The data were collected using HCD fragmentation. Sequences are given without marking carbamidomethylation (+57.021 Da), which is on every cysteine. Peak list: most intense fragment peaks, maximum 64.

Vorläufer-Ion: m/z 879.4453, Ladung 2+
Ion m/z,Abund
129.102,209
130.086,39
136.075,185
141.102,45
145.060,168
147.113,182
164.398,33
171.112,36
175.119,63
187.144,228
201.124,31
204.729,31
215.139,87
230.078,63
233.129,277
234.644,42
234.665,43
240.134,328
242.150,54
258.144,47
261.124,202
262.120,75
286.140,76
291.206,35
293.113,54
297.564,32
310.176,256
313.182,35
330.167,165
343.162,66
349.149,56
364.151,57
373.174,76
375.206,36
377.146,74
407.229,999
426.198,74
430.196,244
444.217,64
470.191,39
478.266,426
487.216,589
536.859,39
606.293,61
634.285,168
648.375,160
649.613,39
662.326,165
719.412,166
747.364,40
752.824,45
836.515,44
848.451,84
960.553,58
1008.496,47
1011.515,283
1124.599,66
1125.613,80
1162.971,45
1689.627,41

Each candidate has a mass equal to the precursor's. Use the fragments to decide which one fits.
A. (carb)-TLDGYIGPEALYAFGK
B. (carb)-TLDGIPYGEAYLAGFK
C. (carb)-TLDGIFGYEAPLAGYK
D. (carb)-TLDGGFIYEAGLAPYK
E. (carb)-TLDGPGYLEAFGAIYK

Candidate D. Matching the b and y ions to the spectrum gives 5 for A, 5 for B, 11 for C, 16 for D and 6 for E.

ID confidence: 0.99
Assigned peaks:
129.102  y1-H2O
130.086  y1-NH3
136.075  imm(Y)
145.060  b1
147.113  y1
171.112  int. GL
230.078  int. DGG
233.129  int. PY-CO
240.134  b2-H2O
242.150  int. AGL
258.144  b2
261.124  int. PY
262.120  int. GGF
286.140  int. LDG
293.113  int. YE
310.176  y2
343.162  int. LDGG
364.151  int. YEA
373.174  b3
375.206  int. GGFI
377.146  int. DGGF
407.229  y3
430.196  b4
478.266  y4
487.216  b5
606.293  a6
634.285  b6
648.375  y6
719.412  y7
747.364  b7
848.451  y8
1011.515  y9
1124.599  y10